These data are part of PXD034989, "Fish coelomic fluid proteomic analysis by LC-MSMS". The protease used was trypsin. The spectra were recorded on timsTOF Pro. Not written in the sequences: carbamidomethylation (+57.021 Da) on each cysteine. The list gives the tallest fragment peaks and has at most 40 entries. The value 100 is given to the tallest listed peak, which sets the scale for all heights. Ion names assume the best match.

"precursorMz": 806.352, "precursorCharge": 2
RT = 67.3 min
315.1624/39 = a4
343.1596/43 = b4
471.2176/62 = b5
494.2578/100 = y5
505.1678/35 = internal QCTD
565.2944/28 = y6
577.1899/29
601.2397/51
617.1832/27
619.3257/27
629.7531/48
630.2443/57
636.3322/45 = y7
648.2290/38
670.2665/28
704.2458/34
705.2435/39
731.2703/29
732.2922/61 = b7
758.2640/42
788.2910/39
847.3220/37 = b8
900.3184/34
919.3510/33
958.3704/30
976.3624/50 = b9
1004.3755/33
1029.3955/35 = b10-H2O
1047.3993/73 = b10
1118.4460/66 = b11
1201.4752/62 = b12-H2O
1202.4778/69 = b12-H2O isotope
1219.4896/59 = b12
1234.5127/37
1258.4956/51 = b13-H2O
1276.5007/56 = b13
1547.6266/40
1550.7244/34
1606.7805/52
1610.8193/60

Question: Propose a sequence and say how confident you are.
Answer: GADVQCTDEAATGFGL - 0.99

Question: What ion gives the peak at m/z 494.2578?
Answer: The peak at m/z 494.2578 comes from y5, that is, the last 5 residues (TGFGL), charge 1+.

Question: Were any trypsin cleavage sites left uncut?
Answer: None were missed.

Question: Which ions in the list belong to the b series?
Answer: b4, b5, b7, b8, b9, b10, b11, b12 and b13.

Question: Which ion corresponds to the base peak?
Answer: The identity of the m/z 494.2578 peak is y5: the last 5 residues (TGFGL), charge 1+.